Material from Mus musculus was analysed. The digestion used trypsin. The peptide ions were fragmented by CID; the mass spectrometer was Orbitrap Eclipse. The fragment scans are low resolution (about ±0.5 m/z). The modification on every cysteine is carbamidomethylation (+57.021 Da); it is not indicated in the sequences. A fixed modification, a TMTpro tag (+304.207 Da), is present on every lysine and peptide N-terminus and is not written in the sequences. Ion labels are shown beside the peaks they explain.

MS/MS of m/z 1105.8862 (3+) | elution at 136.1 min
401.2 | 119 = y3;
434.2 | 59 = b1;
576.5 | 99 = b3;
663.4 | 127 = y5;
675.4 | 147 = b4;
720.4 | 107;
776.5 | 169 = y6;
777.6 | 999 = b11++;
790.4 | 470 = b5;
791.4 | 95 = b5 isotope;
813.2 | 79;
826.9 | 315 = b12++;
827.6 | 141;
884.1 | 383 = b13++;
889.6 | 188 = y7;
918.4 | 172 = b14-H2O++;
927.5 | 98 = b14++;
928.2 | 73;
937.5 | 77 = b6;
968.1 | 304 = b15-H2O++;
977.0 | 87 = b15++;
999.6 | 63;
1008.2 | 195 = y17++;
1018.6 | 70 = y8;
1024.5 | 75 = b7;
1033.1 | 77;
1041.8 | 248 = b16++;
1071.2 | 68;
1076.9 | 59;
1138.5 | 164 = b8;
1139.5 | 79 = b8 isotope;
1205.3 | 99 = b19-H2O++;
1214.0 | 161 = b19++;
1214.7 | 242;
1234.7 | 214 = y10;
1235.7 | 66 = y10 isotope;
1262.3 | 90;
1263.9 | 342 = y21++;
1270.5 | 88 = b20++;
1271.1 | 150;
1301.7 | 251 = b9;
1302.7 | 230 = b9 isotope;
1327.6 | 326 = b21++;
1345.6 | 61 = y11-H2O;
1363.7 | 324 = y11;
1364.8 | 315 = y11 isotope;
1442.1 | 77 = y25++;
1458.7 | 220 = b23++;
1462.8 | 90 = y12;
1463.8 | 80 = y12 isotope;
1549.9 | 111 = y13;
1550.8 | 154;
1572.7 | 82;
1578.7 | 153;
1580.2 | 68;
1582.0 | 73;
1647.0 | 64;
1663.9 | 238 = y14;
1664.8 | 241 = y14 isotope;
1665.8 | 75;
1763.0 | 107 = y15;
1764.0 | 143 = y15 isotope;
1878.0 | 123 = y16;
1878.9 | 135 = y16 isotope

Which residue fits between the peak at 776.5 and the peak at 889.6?
With a residue mass of 113.1, leucine or isoleucine (L/I) matches the gap of 113.1.

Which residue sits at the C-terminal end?
R, arginine.

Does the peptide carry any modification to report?
No, none to report.

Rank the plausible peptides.
EAAVDFSNYHDVNSVEESEIIFDLLR 0.99

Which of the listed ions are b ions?
b1, b3, b4, b5, b6, b7, b8, b9, b11, b12, b13, b14, b15, b16, b19, b20, b21 and b23.

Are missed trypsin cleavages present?
It has none.